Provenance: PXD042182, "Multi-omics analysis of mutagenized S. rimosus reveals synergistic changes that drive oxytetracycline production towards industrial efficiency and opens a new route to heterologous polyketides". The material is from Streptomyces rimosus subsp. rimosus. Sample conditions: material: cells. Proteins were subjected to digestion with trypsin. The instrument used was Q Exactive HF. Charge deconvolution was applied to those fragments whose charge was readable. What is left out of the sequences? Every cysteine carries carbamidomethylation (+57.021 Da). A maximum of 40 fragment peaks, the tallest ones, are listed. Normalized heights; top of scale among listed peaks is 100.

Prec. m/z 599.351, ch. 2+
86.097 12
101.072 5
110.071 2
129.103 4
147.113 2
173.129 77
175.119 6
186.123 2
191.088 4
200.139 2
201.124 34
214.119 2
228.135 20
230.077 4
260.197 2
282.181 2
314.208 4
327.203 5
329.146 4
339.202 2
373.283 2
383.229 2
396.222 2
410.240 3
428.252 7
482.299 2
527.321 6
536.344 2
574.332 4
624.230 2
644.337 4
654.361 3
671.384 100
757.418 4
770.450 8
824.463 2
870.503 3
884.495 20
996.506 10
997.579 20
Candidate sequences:
* TVLNVPGALASR - 99%
Mods: none | Molecular formula: C52H92N16O16 | Calculated mass: 1196.6877 Da | Intensity explained: 84% | Bond coverage: 6 of 11 | Organism: Streptomyces rimosus
Annotated peaks:
y1	175.119
y6	574.332
y7	671.384
y8	770.450
y9	884.495
y10	997.579
b2	201.124
b3	314.208
b4	428.252
b5	527.321
y7-NH3	654.361
b4-H2O	410.240
a2	173.129
internal NV-CO	186.123
internal LN-CO	200.139
internal NV	214.119
internal LN	228.135
internal VLN	327.203
internal PGAL	339.202
immonium L/I	86.097